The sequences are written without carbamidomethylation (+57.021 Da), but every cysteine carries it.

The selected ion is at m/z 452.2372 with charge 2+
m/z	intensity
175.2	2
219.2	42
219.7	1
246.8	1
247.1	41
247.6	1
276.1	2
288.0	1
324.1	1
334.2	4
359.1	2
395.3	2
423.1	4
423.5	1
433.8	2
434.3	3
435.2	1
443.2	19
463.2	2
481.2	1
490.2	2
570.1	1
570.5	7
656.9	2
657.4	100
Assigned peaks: {"y2": 276.1, "y3": 423.1, "y4": 570.5, "y5": 657.4, "b2": 247.1, "b3": 334.2, "a2": 219.2, "p-H2O 2+": 443.2}
Best candidate: FVSFFTR (very strong)
Mods: none
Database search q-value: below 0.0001
Source protein: Non-specific serine/threonine protein kinase (AB1Y20_000775, A0AB34K5W0)
Position in protein: 145-151
Organism: Prymnesium parvum
Neutral mass: 902.460 Da

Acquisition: organism=Prymnesium parvum. The sample: strain: 12B1; material: lyophilized cell pellet; extract: tryptic peptides (urea/SDS lysate). Peptides were generated by digestion with trypsin. Instrument: Orbitrap Fusion (fragmentation by CID). Expect fragment mass errors of up to 0.5 m/z.